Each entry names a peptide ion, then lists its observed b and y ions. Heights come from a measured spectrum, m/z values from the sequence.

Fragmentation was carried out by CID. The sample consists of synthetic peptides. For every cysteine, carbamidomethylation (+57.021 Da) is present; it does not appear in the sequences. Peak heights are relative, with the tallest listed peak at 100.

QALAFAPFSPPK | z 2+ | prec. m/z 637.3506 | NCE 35
200.103 | 4 = b2
244.166 | 3 = y2
313.187 | 20 = b3
336.689 | 1 = y6^2+
341.218 | 28 = y3
372.208 | 1 = y7^2+
384.224 | 12 = b4
428.250 | 7 = y4
445.742 | 2 = y8^2+
481.261 | 6 = y9^2+
531.293 | 11 = b5
537.803 | 8 = y10^2+
573.321 | 2 = y11^2+
575.319 | 2 = y5
602.330 | 11 = b6
672.372 | 79 = y6
699.382 | 1 = b7
743.409 | 100 = y7
846.451 | 2 = b8
890.477 | 82 = y8
933.483 | 14 = b9
961.514 | 44 = y9
1030.536 | 1 = b10
1074.598 | 24 = y10
1127.588 | 1 = b11
1145.635 | 1 = y11

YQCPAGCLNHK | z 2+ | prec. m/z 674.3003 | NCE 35
284.172 | 1 = y2
292.129 | 27 = b2
336.168 | 1 = y5^2+
364.679 | 2 = y6^2+
398.215 | 4 = y3
400.198 | 1 = y7^2+
448.724 | 2 = y8^2+
452.160 | 35 = b3
511.299 | 7 = y4
528.739 | 75 = y9^2+
549.213 | 3 = b4
592.769 | 7 = y10^2+
601.247 | 11 = b10^2+
620.250 | 17 = b5
728.351 | 12 = y6
799.388 | 4 = y7
837.302 | 2 = b7
896.441 | 100 = y8
950.386 | 3 = b8
1056.471 | 59 = y9
1064.429 | 3 = b9
1184.530 | 1 = y10
1201.488 | 5 = b10

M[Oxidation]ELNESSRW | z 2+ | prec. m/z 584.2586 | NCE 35
205.097 | 17 = y1
268.135 | 1 = y4^2+
277.085 | 35 = b2
332.656 | 4 = y5^2+
361.198 | 17 = y2
390.169 | 63 = b3
446.220 | 15 = y7^2+
448.230 | 89 = y3
482.214 | 89 = b8^2+
504.212 | 32 = b4
510.741 | 16 = y8^2+
535.262 | 80 = y4
633.255 | 38 = b5
664.305 | 37 = y5
720.287 | 17 = b6
778.348 | 100 = y6
807.319 | 3 = b7
891.432 | 66 = y7
963.420 | 27 = b8
1020.474 | 5 = y8